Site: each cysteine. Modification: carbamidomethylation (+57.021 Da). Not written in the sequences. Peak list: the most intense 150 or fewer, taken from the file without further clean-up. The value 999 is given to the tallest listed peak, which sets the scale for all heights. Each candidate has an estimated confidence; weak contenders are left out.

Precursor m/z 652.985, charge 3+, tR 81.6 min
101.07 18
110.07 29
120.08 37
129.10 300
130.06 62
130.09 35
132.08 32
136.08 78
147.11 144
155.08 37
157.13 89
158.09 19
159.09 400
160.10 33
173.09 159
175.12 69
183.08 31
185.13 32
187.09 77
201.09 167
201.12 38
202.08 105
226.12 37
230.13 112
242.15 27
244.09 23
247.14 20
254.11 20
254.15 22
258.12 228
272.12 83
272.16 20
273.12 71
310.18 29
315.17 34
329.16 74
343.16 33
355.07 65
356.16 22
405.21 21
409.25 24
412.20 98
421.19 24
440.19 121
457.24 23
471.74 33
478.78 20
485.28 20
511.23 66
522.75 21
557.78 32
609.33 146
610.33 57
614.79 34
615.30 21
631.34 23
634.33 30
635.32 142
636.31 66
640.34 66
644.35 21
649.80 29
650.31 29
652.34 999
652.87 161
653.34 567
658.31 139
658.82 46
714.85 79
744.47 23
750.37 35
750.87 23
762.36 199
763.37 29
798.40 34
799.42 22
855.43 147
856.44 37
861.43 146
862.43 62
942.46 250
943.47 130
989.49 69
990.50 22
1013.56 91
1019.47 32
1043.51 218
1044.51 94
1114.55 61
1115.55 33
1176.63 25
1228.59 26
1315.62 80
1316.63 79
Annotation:
y1 +K 147.11
y5 640.34
y7 +GT 798.40
y8 +G 855.43
y9 +S 942.46
y9++ 471.74
y10 +T 1043.51
y11 +A 1114.55
y11++ 557.78
y12 +N 1228.59
y12++ 614.79
y13 +S 1315.62
y13++ 658.31
y14++ +I 714.85
y15++ +A 750.37
b2 +EA 201.09
b3 +A 272.12
y1-H2O 129.10
y1-NH3 130.09
y13-NH3++ 649.80
b2-H2O 183.08
b3-H2O 254.11
b4-H2O 440.19
b5-H2O 511.23
a2 173.09
int AI-CO 157.13
int AI 185.13
int IS 201.12
int SN 202.08
int AW-CO 230.13
int QI 242.15
int DQ 244.09
int AIS-H2O 254.15
int AW 258.12
int AIS 272.16
int SNA 273.12
int ISN 315.17
int AAW 329.16
imm Q 101.07
imm H 110.07
imm W 159.09
imm W 13C 160.10
y12++ 13C 615.30
y13-NH3++ 13C 650.31
y13++ 13C 658.82
y15++ 13C 750.87
y8 13C 856.44
y9 13C 943.47
y10 13C 1044.51
y11 13C 1115.55
Sequence: EAAWAISNATSGGTHDQIK
Est. probability: 99%
Molecular formula: C83H129N25O30
Theoretical neutral mass: 1955.9337 Da
Explained intensity: 52%
Cleavages seen: 13 of 18
Measured neutral mass: 1955.933 Da

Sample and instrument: Protease used: trypsin. Note that the instrument was Q Exactive.